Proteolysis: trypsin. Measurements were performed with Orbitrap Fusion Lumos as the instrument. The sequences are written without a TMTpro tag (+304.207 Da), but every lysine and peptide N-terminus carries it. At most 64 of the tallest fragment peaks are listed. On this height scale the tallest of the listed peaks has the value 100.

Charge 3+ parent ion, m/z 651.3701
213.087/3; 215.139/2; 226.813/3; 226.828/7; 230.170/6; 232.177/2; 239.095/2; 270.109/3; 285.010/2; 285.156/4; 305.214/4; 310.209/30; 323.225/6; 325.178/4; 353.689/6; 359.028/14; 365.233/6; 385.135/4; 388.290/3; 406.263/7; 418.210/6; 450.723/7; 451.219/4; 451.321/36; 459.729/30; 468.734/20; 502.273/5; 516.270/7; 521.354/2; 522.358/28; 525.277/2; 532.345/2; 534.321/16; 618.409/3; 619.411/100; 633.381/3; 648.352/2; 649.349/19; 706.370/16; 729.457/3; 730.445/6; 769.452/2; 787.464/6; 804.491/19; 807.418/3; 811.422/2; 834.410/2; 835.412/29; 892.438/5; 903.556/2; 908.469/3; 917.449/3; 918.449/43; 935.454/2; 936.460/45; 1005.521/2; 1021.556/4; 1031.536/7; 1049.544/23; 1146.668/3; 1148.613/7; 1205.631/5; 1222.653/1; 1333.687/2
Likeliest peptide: TQDGETLVGQPAK
Estimated confidence: firm, 99%
Calculated mass: 1951.0872 Da
Mass error: +0.7 ppm
Bond coverage: 12 of 12
Measured neutral mass: 1951.088 Da
Peptide ends: one end was not made by the enzyme
Order not fixed by the main ion series: none
What each peak is:
ion	m/z
TL internal	215.139
VGQ internal	285.156
whole tag	305.214
y3^2	310.209
b1	406.263
y1	451.321
y2	522.358
b2	534.321
y3	619.411
b3	649.349
b4	706.370
y4-H2O	729.457
y4-NH3	730.445
y5-NH3	787.464
y5	804.491
a5	807.418
b5	835.412
y6	903.556
a6	908.469
b6-H2O	918.449
b6	936.460
a7	1021.556
b7-H2O	1031.536
b7	1049.544
b8	1148.613
b9	1205.631
b10	1333.687